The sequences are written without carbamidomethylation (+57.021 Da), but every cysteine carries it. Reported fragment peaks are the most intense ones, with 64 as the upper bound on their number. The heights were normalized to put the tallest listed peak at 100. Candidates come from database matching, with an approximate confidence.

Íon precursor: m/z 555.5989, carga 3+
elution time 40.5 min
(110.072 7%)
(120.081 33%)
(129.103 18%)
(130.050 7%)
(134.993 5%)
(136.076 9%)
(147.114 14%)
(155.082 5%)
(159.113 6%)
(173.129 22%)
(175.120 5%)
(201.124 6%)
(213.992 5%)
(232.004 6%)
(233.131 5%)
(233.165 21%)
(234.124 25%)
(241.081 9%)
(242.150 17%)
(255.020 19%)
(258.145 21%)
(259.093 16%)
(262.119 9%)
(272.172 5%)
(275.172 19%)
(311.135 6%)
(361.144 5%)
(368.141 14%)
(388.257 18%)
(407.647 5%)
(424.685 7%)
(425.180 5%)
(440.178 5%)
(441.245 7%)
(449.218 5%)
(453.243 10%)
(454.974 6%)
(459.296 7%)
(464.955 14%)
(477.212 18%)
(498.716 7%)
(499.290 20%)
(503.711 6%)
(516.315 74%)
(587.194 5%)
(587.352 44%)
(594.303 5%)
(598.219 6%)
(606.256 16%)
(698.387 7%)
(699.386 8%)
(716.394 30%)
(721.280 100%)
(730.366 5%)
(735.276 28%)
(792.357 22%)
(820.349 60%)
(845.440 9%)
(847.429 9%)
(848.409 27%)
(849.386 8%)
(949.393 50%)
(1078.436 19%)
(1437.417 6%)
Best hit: (-17.03)-QDLHEDVEEAGALQK
Confidence: firm
Elemental formula: C70H109N19O28 | Theoretical neutral mass: 1663.7689 Da | Matched intensity: 62% | Backbone bonds with an ion: 11 of 14 | Order not shown by the fragments: Q1-H4
Peak assignments:
b6: 721.280
y5: 516.315
b7: 820.349
b8: 949.393
y6: 587.352
y7: 716.394
a7: 792.357
y2-NH3: 258.145
y5-NH3: 499.290
y2: 275.172
b9: 1078.436
b4: 477.212
y1-H2O: 129.103
y3: 388.257
internal LQ: 242.150
b5: 606.256
internal EE: 259.093
y1: 147.114
y8: 845.440
internal EE-H2O: 241.081
y4: 459.296
y7-H2O: 698.387
immonium H: 110.072
b6 2+: 361.144
a4: 449.218

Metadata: The origin of the sample is Homo sapiens. Tandem mass spectra were obtained by HCD.